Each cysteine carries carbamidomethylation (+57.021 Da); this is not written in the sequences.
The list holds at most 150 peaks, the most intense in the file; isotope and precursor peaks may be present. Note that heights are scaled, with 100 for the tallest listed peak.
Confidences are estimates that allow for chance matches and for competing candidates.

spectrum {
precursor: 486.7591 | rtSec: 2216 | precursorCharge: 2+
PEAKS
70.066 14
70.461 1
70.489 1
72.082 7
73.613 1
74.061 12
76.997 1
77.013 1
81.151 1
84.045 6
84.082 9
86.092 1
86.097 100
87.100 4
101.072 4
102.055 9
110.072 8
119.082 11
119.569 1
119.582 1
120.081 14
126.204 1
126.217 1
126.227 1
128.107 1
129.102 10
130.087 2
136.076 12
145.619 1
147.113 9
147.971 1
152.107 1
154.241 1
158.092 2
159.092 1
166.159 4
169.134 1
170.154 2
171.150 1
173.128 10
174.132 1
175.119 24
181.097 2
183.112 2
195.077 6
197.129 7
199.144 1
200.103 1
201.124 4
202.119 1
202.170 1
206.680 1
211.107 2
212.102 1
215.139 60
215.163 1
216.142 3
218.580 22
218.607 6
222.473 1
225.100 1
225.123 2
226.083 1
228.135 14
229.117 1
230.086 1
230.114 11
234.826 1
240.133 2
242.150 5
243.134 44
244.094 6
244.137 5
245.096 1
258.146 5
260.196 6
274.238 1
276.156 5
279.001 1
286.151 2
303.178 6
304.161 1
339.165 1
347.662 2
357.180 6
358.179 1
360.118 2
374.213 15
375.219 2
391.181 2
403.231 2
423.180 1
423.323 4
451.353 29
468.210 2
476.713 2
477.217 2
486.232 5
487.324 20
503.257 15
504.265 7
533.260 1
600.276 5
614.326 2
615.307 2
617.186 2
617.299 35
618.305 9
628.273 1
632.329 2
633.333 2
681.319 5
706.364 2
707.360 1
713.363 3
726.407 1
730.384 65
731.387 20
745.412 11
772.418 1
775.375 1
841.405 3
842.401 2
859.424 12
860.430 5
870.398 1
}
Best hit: LELNEAQR 99%
Elemental formula: C40H69N13O15 | Calculated mass: 971.5036 Da | Protein: Clathrin heavy chain (Chc, P29742) | Position in protein: 1614-1621
Annotation:
| m/z | ion |
|---|---|
| 84.045 | imm(E-H2O) |
| 86.097 | imm(L/I) |
| 87.100 | imm(L/I) 13C |
| 101.072 | imm(Q) |
| 102.055 | imm(E) |
| 158.092 | y1-NH3+ |
| 175.119 | y1+ |
| 200.103 | int. AQ |
| 215.139 | a2+ |
| 216.142 | a2+ 13C |
| 225.123 | b2-H2O+ |
| 226.083 | int. NE-H2O |
| 228.135 | int. LN |
| 243.134 | b2+ |
| 244.094 | int. NE |
| 244.137 | b2+ 13C |
| 245.096 | int. NE 13C |
| 286.151 | y2-NH3+ |
| 303.178 | y2+ |
| 357.180 | y6-NH3++ |
| 374.213 | y3+ |
| 375.219 | y3+ 13C |
| 503.257 | y4+ |
| 600.276 | y5-NH3+ |
| 617.299 | y5+ |
| 618.305 | y5+ 13C |
| 713.363 | y6-NH3+ |
| 730.384 | y6+ |
| 731.387 | y6+ 13C |
| 859.424 | y7+ |
| 860.430 | y7+ 13C |

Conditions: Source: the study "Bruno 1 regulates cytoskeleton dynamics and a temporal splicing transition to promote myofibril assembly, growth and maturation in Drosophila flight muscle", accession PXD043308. Origin (species): Drosophila melanogaster. Experimental condition: material: flight muscle. The protease used was trypsin. Data were collected with HCD fragmentation on Q Exactive HF.